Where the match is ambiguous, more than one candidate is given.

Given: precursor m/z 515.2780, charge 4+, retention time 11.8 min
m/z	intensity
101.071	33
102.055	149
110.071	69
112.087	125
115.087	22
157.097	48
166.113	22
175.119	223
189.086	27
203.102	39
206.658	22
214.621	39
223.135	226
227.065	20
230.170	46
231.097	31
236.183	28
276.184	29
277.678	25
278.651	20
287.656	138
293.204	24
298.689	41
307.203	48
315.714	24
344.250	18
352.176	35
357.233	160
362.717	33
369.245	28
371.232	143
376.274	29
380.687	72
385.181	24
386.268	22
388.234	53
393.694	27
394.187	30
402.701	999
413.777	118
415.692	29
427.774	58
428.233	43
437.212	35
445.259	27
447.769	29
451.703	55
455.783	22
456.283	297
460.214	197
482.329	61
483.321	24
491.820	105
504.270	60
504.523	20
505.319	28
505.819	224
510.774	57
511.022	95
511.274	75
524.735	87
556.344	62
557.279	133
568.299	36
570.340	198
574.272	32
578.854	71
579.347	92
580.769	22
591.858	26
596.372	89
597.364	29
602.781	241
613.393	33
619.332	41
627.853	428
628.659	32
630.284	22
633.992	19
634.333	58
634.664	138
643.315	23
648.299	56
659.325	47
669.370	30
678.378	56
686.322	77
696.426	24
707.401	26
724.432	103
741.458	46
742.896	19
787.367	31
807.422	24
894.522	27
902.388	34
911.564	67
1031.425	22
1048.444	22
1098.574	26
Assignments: 175.119 y(1) | 166.113 y(2) 2+ | 445.259 y(3) | 223.135 y(3) 2+ | 287.656 y(4) 2+ | 352.176 y(5) 2+ | 402.701 y(6) 2+ | 460.214 y(7) 2+ | 524.735 y(8) 2+ | 574.272 y(9) 2+ | 602.781 y(10) 2+ | 659.325 y(11) 2+ | 386.268 b(1) | 613.393 b(3) | 307.203 b(3) 2+ | 741.458 b(4) | 371.232 b(4) 2+ | 427.774 b(5) 2+ | 911.564 b(6) | 456.283 b(6) 2+ | 505.819 b(7) 2+ | 570.340 b(8) 2+ | 627.853 b(9) 2+ | 678.378 b(10) 2+ | 742.896 b(11) 2+ | 807.422 b(12) 2+ | 628.659 b(14) 3+ | 428.233 y(3)-NH3 | 214.621 y(3)-NH3 2+ | 557.279 y(4)-NH3 | 278.651 y(4)-H2O 2+ | 686.322 y(5)-NH3 | 787.367 y(6)-NH3 | 393.694 y(6)-H2O 2+ | 394.187 y(6)-NH3 2+ | 902.388 y(7)-NH3 | 451.703 y(7)-NH3 2+ | 1031.425 y(8)-NH3 | 482.329 b(2)-NH3 | 596.372 b(3)-NH3 | 298.689 b(3)-NH3 2+ | 724.432 b(4)-NH3 | 362.717 b(4)-NH3 2+ | 447.769 b(6)-NH3 2+ | 619.332 b(9)-NH3 2+ | 669.370 b(10)-H2O 2+ | 510.774 parent-H2O 4+ | 511.022 parent-NH3 4+ | 157.097 internal GV | 203.102 internal TE-CO | 231.097 internal TE | 101.071 imm. Q | 102.055 imm. E | 112.087 imm. R-NH3 | 230.170 tag ion | 511.274 parent-NH3 4+ M+1
Proposed peptide: (+229.16)-RLNQIGVEN(+0.98)TEENRR
How sure: 0.99
Modified residues: a TMT 6/10/11-plex tag on the N-terminus and deamidation on N9 | Share of listed intensity explained: 75% | Backbone bonds with an ion: 13 of 14 | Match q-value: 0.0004 | Protein match: Fructose-bisphosphate aldolase (ALDOC, A0A8V1AIR0) | Residues: 50-64 | Organism: Gallus gallus | Residues the ladder does not order: L2-N3

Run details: The biological material was derived from Gallus gallus. Sample details: strain: specific-pathogen-free chicken; material: bursa of Fabricius; fraction: 5. Protein cleavage by trypsin. The instrument was Q Exactive Plus, and the fragmentation method was HCD.